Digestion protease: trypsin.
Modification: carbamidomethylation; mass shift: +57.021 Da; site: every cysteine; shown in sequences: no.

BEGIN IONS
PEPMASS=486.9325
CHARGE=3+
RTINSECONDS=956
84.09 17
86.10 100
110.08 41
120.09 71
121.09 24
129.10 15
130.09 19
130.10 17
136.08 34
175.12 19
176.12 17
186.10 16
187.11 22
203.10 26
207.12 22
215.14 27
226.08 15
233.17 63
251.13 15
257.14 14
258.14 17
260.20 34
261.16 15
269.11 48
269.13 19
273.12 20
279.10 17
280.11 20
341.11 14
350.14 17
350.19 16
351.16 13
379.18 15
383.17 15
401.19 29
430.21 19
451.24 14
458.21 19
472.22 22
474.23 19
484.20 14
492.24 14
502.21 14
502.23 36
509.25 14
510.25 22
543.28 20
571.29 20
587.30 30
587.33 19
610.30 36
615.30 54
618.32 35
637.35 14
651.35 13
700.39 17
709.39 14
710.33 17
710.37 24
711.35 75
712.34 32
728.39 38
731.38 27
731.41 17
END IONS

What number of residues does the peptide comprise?
Peptide length = 12 residues.

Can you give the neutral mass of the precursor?
1457.776 Da, found by subtracting 1.00728 from the m/z and multiplying the difference by 3.

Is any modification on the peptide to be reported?
No modification to report.

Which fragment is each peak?
y1-18 129.10 | y1-17 130.09 | y2 260.20 | b2-17 269.13 | b3-18 383.17 | b3 401.19 | y4-17 472.22 | a4 474.23 | b4-18 484.20 | b4 502.23 | y10^2 587.33 | b5 615.30 | y5 618.32 | a6 700.39 | b6-18 710.37 | b6-17 711.35 | b6 728.39 | y6 731.38

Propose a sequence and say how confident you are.
ERDTIILENDLK, 0.99